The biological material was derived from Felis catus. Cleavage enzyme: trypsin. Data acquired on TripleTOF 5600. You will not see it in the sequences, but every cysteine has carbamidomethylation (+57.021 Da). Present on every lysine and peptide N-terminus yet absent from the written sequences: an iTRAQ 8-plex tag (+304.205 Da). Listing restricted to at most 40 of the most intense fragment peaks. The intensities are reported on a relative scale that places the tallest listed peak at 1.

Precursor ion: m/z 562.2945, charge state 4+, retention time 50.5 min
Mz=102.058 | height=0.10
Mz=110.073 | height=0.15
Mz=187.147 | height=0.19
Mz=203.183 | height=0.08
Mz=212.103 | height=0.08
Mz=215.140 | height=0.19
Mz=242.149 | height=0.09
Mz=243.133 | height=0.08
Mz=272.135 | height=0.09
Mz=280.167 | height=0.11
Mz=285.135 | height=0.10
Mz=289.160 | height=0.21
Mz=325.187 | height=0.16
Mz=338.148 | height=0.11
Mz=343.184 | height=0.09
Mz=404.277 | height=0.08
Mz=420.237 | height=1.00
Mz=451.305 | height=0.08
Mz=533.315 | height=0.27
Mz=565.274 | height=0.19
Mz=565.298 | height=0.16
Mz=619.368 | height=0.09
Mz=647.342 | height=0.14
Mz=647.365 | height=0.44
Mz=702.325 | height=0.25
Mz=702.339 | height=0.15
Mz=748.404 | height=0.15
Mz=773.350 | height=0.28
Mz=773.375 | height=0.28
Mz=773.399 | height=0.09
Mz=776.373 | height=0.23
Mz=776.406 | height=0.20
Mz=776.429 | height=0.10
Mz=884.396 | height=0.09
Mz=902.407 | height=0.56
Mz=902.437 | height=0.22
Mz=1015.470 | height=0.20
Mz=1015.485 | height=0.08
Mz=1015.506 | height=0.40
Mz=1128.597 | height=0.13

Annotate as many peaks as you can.
imm. H (110.073), internal TL (215.140), internal LQ (242.149), internal EL (243.133), y2-NH3 (272.135), internal HF (285.135), y2 (289.160), b1 (420.237), b2 (533.315), y4 (565.274), a3 (619.368), b3 (647.365), y5 (702.325), y6 (773.375), b4 (776.406), y7-H2O (884.396), y7 (902.407), y8 (1015.506), y9 (1128.597)

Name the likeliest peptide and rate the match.
DLNELQTLIEAHFENR 99%

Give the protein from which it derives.
Troponin T, cardiac muscle (TNNT2, A0ABI7W800), residues 163 to 178; number of other genes with the same peptide: 2.